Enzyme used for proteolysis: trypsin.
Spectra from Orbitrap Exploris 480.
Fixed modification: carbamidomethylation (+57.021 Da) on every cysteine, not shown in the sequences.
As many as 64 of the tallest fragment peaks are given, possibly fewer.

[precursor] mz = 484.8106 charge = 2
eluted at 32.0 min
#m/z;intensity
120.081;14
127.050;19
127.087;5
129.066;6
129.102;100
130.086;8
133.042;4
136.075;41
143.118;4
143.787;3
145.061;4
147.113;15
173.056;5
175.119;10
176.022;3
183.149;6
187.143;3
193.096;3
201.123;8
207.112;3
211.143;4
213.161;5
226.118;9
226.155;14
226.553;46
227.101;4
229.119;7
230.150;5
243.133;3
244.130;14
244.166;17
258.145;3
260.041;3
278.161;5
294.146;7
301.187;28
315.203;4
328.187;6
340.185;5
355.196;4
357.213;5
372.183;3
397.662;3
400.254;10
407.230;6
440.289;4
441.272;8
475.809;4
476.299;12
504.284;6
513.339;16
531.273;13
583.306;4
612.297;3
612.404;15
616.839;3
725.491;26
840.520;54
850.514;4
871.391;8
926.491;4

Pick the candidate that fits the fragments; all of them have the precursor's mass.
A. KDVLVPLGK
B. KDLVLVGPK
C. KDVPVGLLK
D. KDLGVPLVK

The answer is B, KDLVLVGPK. Matching the b and y ions to the spectrum gives 5 for A, 10 for B, 4 for C and 6 for D.

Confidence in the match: almost certain
Fragment ions: 129.102 = y1-H2O; 130.086 = y1-NH3; 147.113 = y1; 226.118 = b2-H2O; 226.155 = y2-H2O; 227.101 = b2-NH3; 244.130 = b2; 244.166 = y2; 301.187 = y3; 328.187 = DLV internal; 340.185 = b3-NH3; 357.213 = b3; 400.254 = y4; 441.272 = DLVL internal; 475.809 = prec-H2O²⁺; 476.299 = prec-NH3²⁺; 513.339 = y5; 612.404 = y6; 725.491 = y7; 840.520 = y8